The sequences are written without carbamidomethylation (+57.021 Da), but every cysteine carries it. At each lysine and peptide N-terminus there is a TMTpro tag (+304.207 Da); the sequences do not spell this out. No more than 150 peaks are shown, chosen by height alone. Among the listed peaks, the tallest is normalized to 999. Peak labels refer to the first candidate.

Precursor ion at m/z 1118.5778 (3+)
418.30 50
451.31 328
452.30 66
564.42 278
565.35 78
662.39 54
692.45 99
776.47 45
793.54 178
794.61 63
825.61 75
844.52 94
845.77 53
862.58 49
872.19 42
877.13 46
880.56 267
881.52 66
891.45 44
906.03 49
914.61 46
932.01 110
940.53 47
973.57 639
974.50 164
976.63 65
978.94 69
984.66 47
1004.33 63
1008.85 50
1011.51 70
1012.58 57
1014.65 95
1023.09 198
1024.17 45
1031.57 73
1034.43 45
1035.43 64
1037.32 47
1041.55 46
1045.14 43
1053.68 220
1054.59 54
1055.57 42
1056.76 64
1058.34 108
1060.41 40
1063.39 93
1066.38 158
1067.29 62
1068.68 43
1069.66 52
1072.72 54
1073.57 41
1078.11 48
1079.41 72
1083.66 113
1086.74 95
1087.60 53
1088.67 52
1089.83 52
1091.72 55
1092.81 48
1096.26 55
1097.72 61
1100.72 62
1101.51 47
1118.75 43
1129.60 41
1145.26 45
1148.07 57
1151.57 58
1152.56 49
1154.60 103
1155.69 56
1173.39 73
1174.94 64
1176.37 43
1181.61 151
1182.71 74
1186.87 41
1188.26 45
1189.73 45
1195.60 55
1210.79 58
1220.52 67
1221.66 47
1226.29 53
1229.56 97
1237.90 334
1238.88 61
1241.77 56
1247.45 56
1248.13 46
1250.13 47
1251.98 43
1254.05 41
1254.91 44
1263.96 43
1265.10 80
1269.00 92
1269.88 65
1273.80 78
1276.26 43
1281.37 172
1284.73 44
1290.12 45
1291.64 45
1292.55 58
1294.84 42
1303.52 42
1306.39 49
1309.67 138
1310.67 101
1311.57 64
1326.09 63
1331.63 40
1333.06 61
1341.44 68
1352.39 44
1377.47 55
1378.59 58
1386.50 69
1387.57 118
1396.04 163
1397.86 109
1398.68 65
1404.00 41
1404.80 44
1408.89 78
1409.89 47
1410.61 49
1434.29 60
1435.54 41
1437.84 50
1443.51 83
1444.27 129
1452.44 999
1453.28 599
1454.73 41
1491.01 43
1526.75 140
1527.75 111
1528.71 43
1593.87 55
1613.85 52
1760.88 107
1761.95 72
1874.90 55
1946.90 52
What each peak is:
m/z 451.31: y1 +K
m/z 564.42: y2 +I
m/z 692.45: y3 +Q
m/z 793.54: y4 +T
m/z 880.56: y5 +S
m/z 1181.61: y7 +DW
m/z 1309.67: y8 +Q
m/z 1593.87: y11 +NAV
m/z 914.61: y13^2 +SF
m/z 1265.10: y19^2
m/z 418.30: b1 +I
m/z 662.39: b3 +LM
m/z 940.53: b5 +YD
m/z 1053.68: b6 +I
m/z 1154.60: b7 +T
m/z 1397.86: b9 +NE
m/z 1526.75: b10 +E
m/z 1613.85: b11 +S
m/z 1760.88: b12 +F
m/z 1874.90: b13 +N
m/z 973.57: b14^2 +A
m/z 1023.09: b15^2 +V
m/z 1237.90: b18^2 +QDW
m/z 1281.37: b19^2 +S
m/z 1396.04: b21^2 +TQ
m/z 1452.44: b22^2 +I
m/z 776.47: y4-NH3
m/z 452.30: y1+i
m/z 565.35: y2+i
m/z 794.61: y4+i
m/z 881.52: y5+i
m/z 1054.59: b6+i
m/z 1155.69: b7+i
m/z 1182.71: y7+i
m/z 1310.67: y8+i
m/z 1398.68: b9+i
m/z 1527.75: b10+i
m/z 1761.95: b12+i
Ranking:
1. ILMYDITNEESFNAVQDWSTQIK (99%)
Theoretical neutral mass: 3352.7146 Da
Mass error: -0.9 ppm
Explained intensity: 45%
Cleavages seen: 19 of 22

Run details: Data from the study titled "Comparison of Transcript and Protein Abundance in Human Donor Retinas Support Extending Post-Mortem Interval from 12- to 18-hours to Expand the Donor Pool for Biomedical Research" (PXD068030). Taxon: Homo sapiens. The sample was digested using trypsin. The spectra come from Orbitrap Eclipse, and fragmentation was by CID. Expect fragment mass errors of up to 0.5 m/z.